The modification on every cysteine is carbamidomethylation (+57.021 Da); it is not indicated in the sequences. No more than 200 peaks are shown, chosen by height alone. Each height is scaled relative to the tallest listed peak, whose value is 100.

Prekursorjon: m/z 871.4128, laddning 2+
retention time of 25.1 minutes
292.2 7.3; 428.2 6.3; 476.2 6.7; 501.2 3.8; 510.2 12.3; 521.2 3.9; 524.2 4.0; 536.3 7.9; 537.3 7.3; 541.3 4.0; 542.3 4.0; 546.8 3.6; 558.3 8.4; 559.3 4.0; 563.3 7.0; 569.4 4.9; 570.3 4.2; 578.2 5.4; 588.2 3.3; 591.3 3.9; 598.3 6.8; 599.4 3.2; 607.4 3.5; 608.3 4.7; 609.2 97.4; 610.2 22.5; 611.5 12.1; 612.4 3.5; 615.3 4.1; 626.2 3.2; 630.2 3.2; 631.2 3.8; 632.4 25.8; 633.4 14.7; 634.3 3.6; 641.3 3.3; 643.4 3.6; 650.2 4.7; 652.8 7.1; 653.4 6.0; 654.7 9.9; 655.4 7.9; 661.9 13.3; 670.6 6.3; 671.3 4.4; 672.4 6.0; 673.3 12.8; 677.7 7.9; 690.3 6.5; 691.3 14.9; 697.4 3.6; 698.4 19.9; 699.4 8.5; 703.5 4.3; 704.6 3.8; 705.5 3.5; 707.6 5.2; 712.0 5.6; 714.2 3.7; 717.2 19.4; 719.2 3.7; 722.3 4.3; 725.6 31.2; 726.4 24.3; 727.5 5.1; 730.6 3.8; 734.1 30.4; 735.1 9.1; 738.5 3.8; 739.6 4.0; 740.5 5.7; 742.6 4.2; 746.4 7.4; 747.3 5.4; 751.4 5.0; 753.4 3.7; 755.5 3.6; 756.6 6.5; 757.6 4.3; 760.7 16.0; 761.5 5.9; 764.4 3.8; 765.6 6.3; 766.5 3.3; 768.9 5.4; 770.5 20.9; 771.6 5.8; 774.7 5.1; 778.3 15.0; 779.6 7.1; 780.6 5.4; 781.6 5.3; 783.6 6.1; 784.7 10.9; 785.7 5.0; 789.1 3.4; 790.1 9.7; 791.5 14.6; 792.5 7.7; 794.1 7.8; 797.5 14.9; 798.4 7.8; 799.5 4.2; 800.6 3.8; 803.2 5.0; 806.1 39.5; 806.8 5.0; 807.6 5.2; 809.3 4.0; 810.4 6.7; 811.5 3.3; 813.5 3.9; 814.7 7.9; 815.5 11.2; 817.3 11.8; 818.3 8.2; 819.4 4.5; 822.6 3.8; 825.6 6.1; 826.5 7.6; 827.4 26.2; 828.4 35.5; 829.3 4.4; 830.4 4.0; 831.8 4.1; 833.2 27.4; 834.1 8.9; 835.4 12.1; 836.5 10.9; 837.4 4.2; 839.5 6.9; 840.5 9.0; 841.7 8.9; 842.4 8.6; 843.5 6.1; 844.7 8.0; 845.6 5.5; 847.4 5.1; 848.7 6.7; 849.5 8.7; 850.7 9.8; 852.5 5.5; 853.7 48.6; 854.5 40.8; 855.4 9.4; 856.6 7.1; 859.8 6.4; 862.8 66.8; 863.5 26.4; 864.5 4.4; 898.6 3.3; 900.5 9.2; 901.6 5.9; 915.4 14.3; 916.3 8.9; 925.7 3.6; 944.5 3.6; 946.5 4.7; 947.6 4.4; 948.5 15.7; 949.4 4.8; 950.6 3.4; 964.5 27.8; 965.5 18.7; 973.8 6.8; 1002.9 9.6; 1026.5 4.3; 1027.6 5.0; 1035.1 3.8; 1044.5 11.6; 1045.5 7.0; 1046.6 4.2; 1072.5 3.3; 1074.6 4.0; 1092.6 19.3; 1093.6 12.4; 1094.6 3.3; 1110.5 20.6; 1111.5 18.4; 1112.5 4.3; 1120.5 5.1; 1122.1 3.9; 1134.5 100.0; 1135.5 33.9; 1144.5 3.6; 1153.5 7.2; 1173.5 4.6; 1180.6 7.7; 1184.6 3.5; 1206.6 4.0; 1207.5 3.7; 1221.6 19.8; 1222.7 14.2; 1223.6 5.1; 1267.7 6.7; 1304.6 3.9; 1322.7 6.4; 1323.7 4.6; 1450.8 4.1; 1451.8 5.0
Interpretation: VLREAEEHQETQCL (0.99)
PTMs: only the fixed ones
Formula: C71H116N22O27S
Calculated monoisotopic mass: 1740.8101 Da
Bonds covered: 9 of 13
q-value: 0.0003
From protein: Retinoic acid receptor responder protein 2 (RARRES2, Q99969)
Organism: Homo sapiens
Cleavage: one end was not made by the enzyme
Stretches of unproven order: V1-A5
Peaks accounted for: y2 at 292.2, y4 at 521.2, a5 at 541.3, b5 at 569.4, y5 at 650.2, b11^2+ at 661.9, b6 at 698.4, b6 M+1 at 699.4, y6 at 778.3, b13^2+ at 806.1, b7-NH3 at 810.4, b7-NH3 M+1 at 811.5, b7 at 827.4, precursor-H2O^2+ at 862.8, y7 at 915.4, y7 M+1 at 916.3, b8-H2O at 946.5, b8 at 964.5, b8 M+1 at 965.5, y8-H2O at 1026.5, y8 at 1044.5, y8 M+1 at 1045.5, b9-H2O at 1074.6, b9 at 1092.6, b9 M+1 at 1093.6, y9 at 1173.5, b10 at 1221.6, b10 M+1 at 1222.7, b11-H2O at 1304.6, b11 at 1322.7, b11 M+1 at 1323.7, b12 at 1450.8

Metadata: The specimen is from Homo sapiens. The sample: method: Orbitrap Fusion Lumos, chymotrypsin digest, CID. Digested with chymotrypsin. Which fragmentation method? CID. Expect fragment mass errors of up to 0.5 m/z.